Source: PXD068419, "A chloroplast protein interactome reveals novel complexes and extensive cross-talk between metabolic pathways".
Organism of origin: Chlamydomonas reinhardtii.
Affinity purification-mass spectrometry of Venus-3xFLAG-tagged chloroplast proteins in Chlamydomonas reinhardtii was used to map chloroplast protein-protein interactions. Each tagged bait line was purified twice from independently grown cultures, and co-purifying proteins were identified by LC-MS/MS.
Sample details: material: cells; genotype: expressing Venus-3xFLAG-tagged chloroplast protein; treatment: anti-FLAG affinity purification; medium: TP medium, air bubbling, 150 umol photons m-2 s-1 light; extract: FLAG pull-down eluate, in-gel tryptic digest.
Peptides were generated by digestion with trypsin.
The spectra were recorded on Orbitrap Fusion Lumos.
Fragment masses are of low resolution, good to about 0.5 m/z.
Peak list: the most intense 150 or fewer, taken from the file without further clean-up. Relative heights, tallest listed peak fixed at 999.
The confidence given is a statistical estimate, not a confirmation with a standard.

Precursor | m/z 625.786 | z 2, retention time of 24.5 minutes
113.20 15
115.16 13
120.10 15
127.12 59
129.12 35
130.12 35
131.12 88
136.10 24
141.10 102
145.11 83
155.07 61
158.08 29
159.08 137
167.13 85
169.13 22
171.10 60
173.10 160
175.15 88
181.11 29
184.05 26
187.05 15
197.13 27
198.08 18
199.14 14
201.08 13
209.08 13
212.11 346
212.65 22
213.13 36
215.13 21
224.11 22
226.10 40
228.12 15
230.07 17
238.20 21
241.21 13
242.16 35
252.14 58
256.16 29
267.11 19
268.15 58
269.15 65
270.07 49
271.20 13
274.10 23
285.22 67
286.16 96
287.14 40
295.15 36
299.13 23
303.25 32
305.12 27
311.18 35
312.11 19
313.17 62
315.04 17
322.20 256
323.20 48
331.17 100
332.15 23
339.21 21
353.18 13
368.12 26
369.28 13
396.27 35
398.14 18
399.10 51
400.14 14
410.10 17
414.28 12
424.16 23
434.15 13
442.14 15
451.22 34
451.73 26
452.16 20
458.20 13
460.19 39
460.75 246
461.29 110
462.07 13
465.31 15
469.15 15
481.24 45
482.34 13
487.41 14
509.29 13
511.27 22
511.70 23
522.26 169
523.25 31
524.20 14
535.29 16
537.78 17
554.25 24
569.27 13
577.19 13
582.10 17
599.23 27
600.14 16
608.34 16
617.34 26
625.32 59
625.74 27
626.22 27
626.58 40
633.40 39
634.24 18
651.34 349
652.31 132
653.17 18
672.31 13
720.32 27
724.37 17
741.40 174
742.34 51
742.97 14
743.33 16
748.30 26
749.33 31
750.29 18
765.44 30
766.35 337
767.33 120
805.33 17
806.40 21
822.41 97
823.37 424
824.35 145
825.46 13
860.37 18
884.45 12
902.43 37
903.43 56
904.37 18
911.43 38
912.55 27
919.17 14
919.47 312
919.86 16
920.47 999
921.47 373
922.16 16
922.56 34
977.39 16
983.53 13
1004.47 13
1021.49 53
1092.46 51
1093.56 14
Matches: {"GTATPGN[Deamidated]EAEFR": 0.95}
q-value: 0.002
Taxon: Chlamydomonas reinhardtii
Neutral mass: 1249.557 Da
Annotated peaks:
131.12  a_2+
141.10  b_2-H2O+
158.08  y_1-NH3+
159.08  b_2+
175.15  y_1+
212.11  b_3-H2O+
303.25  a_4+
313.17  b_4-H2O+
322.20  y_2+
331.17  b_4+
451.22  y_3+
460.75  y_8++
522.26  y_4+
523.25  y_4+ 13C
633.40  y_5-H2O+
651.34  y_5+
652.31  y_5+ 13C
748.30  y_6-H2O+
749.33  y_6-NH3+
750.29  y_6-NH3+ 13C
766.35  y_6+
767.33  y_6+ 13C
806.40  y_7-NH3+
823.37  y_7+
824.35  y_7+ 13C
902.43  y_8-H2O+
903.43  y_8-NH3+
904.37  y_8-NH3+ 13C
911.43  b_10-H2O+
912.55  b_10-H2O+ 13C
920.47  y_8+
921.47  y_8+ 13C
1021.49  y_9+
1092.46  y_10+
1093.56  y_10+ 13C